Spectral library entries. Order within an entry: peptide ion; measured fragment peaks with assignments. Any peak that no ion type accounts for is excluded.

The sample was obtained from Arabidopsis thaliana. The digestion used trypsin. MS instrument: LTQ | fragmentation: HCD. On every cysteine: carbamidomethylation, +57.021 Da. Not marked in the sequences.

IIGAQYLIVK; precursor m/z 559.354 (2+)
- 101.071, 109 Imm-Q
- 129.102, 179 y1-H2O
- 130.086, 108 y1-NH3
- 136.075, 266 Imm-Y
- 147.112, 220 y1
- 199.180, 1000 a2
- 227.175, 245 b2
- 246.179, 59 y2
- 257.124, 64 int(GAQ)
- 284.197, 79 b3
- 359.265, 78 y3
- 420.186, 71 int(GAQY)
- 550.344, 67 precursor-H2O++
- 646.358, 122 b6
- 891.528, 436 y8
- 1004.616, 59 y9
Confidence: firm, 99%

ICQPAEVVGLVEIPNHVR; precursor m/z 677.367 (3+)
- 101.071, 550 Imm-Q
- 102.055, 192 Imm-E
- 110.071, 301 Imm-H
- 175.119, 209 y1
- 246.126, 136 a2
- 274.122, 631 b2
- 298.139, 383 int(PAE)
- 311.674, 154 y5++
- 397.205, 360 int(PAEV)
- 402.179, 148 b3
- 496.276, 171 int(PAEVV)
- 622.341, 1000 y5
- 735.425, 267 y6
- 814.958, 167 y15++
- 864.467, 544 y7
- 869.982, 166 y16-H2O++
- 870.487, 247 y16-H2O++ iso1
- 954.476, 156 b9
- 963.537, 321 y8
- 1133.641, 453 y10
- 1232.708, 178 y11
Confidence: firm, 99%